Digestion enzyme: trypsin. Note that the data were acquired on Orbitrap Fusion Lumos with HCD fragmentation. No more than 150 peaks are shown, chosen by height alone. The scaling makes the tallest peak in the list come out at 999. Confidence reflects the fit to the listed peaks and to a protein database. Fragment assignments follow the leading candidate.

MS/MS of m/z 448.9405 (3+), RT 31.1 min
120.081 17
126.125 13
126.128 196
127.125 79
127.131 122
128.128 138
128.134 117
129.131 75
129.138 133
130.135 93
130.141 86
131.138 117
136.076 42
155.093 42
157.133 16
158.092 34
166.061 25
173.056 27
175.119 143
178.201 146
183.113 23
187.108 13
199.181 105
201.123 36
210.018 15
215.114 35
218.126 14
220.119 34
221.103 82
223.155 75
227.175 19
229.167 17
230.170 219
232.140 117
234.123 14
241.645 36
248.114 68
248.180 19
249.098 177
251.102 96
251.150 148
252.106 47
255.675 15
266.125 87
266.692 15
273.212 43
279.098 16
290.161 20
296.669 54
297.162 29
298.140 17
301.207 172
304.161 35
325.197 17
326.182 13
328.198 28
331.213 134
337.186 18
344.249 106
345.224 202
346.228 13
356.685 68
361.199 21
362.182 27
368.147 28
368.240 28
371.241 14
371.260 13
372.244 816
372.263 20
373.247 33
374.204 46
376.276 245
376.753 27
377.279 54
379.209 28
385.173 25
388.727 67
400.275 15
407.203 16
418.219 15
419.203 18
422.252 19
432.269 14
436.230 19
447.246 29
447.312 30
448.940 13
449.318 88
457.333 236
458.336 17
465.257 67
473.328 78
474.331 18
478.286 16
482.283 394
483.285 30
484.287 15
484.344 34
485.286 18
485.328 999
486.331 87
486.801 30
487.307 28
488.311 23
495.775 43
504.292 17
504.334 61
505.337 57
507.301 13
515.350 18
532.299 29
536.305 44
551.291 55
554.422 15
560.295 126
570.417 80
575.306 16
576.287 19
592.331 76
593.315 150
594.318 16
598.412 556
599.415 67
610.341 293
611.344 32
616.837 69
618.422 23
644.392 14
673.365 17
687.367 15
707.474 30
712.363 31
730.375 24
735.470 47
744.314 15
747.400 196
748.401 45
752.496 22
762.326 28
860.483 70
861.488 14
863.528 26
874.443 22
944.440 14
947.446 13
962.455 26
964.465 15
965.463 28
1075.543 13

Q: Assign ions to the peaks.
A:
175.12  y1+
232.14  y2+
345.22  y3+
482.28  y4+
241.65  y4++
610.34  y5+
747.40  y6+
374.20  y6++
860.48  y7+
301.21  b1+
372.24  b2+
485.33  b3+
598.41  b4+
735.47  b5+
368.24  b5++
863.53  b6+
432.27  b6++
158.09  y1-NH3+
215.11  y2-NH3+
328.20  y3-NH3+
465.26  y4-NH3+
593.32  y5-NH3+
297.16  y5-NH3++
730.38  y6-NH3+
273.21  a1+
344.25  a2+
457.33  a3+
570.42  a4+
707.47  a5+
448.94  precursor+++
199.18  int(II-CO)
223.16  int(IH-CO)
227.18  int(II)
251.15  int(IH)
266.13  int(HQ)
379.21  int(IHQ)
436.23  int(QHLG)
230.17  whole tag
126.13  tag reporter
126.13  tag reporter
127.13  tag reporter
127.13  tag reporter
128.13  tag reporter
128.13  tag reporter
129.13  tag reporter
129.14  tag reporter
130.14  tag reporter
130.14  tag reporter
131.14  tag reporter
346.23  y3+ isotope
373.25  b2+ isotope
458.34  a3+ isotope
483.29  y4+ isotope
484.29  y4+ 2nd isotope
486.33  b3+ isotope
594.32  y5-NH3+ isotope
599.42  b4+ isotope
611.34  y5+ isotope
748.40  y6+ isotope
861.49  y7+ isotope

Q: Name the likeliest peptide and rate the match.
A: (+229.16)-AAIIHQHLGR (prob. 0.99)

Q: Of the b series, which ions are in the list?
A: b1, b2, b3, b4, b5 and b6.

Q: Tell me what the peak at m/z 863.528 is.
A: m/z 863.528 is due to b6+, that is, the first 6 residues (AAIIHQ), charge 1+.

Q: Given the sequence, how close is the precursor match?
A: The deviation from the calculated m/z of 448.9402 is +0.6 ppm.

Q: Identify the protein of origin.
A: BRCA1-associated protein (Brap, Q99MP8), residues 57 to 66.